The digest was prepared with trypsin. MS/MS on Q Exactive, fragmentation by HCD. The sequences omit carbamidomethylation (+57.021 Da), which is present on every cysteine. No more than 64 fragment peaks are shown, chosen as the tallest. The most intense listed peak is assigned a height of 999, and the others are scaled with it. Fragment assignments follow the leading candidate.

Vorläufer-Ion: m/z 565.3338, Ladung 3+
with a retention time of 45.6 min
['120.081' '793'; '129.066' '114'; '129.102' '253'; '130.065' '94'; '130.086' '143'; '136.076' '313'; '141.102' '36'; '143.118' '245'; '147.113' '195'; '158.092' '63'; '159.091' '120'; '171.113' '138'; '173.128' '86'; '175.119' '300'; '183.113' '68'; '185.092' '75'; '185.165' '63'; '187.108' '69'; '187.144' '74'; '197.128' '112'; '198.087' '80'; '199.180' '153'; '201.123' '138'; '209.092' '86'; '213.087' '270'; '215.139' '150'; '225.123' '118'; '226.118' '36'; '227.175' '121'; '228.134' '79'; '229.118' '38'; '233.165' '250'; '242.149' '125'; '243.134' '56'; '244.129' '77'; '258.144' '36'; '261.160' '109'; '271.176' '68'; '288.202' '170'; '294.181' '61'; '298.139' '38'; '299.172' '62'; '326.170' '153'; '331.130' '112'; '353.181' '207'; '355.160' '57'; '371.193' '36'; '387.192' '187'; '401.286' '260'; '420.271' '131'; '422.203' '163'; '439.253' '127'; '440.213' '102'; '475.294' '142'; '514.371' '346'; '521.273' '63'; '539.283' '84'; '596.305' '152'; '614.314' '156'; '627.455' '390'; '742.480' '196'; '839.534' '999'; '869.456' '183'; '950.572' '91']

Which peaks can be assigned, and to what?
175.119 is y1; 288.202 is y2; 401.286 is y3; 514.371 is y4; 627.455 is y5; 742.480 is y6; 839.534 is y7; 420.271 is y7^2+; 243.134 is b2; 371.193 is b3; 614.314 is b6; 158.092 is y1-NH3; 271.176 is y2-NH3; 950.572 is y8-NH3; 475.294 is y8-H2O^2+; 225.123 is b2-H2O; 353.181 is b3-H2O; 440.213 is b4-H2O; 539.283 is b5-H2O; 596.305 is b6-H2O; 215.139 is a2; 143.118 is int(GI-CO); 171.113 is int(GI); 185.092 is int(PD-CO); 187.108 is int(SV); 199.180 is int(IL-CO); 201.123 is int(DI-CO); 213.087 is int(PD); 226.118 is int(QP); 227.175 is int(IL); 229.118 is int(DI); 242.149 is int(LQ); 244.129 is int(SVG); 299.172 is int(GIQ); 326.170 is int(PDI); 439.253 is int(PDIL)

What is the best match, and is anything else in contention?
  ELQSVGIQPDILILR	0.99

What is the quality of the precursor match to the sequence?
Theoretical m/z 565.3331; mass error +1.3 ppm.

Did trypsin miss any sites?
Count: 0.

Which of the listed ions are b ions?
b2, b3 and b6.

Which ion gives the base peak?
The peak at m/z 839.534 belongs to y7, i.e. the last 7 residues (PDILILR), charge 1+.